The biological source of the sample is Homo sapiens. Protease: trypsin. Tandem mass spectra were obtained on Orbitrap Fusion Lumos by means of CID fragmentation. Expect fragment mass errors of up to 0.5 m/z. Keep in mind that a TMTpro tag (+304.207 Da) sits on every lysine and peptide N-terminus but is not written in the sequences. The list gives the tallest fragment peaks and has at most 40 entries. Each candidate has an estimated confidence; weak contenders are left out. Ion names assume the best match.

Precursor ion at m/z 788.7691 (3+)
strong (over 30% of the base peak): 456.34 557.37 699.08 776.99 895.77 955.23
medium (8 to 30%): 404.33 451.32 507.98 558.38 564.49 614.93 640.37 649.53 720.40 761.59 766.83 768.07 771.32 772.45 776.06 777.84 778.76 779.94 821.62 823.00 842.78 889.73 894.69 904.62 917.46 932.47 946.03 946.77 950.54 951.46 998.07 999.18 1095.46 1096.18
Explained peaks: 456.34 y4, 557.37 y5, 720.40 y6, 821.62 y7, 950.54 y8, 404.33 b1, 614.93 b9(2+), 823.00 b13(2+), 904.62 b14(2+), 955.23 b15(2+), 649.53 b10-H2O(2+), 699.08 b11-H2O(2+), 895.77 b14-H2O(2+), 932.47 y17(2+) or y8-H2O, 558.38 y5 isotope, 951.46 y8 isotope
Proposed sequence: VPVLDEGLTSVETYTPAIR
Certainty: good, 90%
Chemical formula: C100[13C]7H175N23[15N]2O34 | Error: -2.3 ppm | Share of listed intensity explained: 60% | Backbone bonds with an ion: 7 of 18 | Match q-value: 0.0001 | Residues whose order the peaks leave open: P2-T9, S10-V11, P16-R19